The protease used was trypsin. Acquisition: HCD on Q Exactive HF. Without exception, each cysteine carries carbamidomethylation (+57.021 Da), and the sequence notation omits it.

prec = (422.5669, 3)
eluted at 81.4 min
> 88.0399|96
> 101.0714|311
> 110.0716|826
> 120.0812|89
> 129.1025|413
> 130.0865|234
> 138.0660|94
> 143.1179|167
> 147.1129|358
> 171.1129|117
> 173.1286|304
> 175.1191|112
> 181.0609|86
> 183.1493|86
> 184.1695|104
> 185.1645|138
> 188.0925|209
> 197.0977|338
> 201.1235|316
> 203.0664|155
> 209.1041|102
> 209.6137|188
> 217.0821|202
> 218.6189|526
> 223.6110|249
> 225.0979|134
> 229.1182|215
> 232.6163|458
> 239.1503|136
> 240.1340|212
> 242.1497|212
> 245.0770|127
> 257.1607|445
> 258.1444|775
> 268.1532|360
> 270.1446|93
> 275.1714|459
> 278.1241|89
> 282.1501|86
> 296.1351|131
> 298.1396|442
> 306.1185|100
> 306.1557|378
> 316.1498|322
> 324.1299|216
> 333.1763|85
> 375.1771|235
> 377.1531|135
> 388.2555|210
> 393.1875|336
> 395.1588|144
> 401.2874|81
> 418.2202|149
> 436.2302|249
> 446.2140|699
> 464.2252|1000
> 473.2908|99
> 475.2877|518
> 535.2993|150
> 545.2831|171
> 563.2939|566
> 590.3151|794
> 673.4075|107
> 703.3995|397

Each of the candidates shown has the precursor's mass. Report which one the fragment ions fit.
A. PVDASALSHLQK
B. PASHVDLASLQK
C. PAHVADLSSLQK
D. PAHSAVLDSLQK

The answer is PAHSAVLDSLQK, option D.

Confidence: 99%
Fragment matches: imm(D) = 88.0399, imm(Q) = 101.0714, imm(H) = 110.0716, y1-H2O+ = 129.1025, y1-NH3+ = 130.0865, AV-CO internal = 143.1179, y1+ = 147.1129, AV internal = 171.1129, SL-CO internal = 173.1286, b4-H2O++ = 188.0925, b4++ = 197.0977, SL internal = 201.1235, DS internal = 203.0664, AH internal = 209.1041, b5-H2O++ = 223.6110, HS internal = 225.0979, LD internal = 229.1182, b5++ = 232.6163, LQ internal = 242.1497, y2-H2O+ = 257.1607, y2-NH3+ = 258.1444, y2+ = 275.1714, AHS-H2O internal = 278.1241, b6++ = 282.1501, AHS internal = 296.1351, LDS-H2O internal = 298.1396, b3+ = 306.1557, LDS internal = 316.1498, b4-H2O+ = 375.1771, y3+ = 388.2555, b4+ = 393.1875, a5+ = 436.2302, b5-H2O+ = 446.2140, b5+ = 464.2252, y4+ = 475.2877, a6+ = 535.2993, b6-H2O+ = 545.2831, b6+ = 563.2939, y5+ = 590.3151, y6+ = 703.3995